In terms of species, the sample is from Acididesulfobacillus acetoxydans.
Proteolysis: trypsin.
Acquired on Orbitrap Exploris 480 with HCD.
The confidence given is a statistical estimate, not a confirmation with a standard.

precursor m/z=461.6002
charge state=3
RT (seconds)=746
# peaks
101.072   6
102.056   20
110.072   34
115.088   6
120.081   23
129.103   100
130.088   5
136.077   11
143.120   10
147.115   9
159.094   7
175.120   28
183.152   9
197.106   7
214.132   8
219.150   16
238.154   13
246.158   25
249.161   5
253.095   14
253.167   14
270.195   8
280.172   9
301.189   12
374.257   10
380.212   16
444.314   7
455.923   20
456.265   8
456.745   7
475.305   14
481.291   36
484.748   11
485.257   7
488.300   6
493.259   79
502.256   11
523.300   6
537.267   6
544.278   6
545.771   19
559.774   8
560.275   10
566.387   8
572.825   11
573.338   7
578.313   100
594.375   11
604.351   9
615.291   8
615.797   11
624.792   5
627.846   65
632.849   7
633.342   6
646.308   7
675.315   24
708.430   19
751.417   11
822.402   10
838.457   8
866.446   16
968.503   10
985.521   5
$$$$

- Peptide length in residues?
  A total of 12 residues.

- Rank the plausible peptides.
    KVGIPEAEDRIR	99%

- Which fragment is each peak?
  m/z 578.31: y10^2
m/z 493.26: y8^2
m/z 627.85: y11^2
m/z 175.12: y1
m/z 455.92: precursor-17^3
m/z 102.06: imm E
m/z 380.21: y6^2
m/z 484.75: y8-17^2
m/z 280.17: y4^2
m/z 985.52: y8
Further peaks fit a co-eluting peptide: LRPNIEDHDFETKAR (4+), giving y2 246.16, b2 270.20, y4 475.31, b4 481.29, b5 594.38, y6 751.42, y7 866.45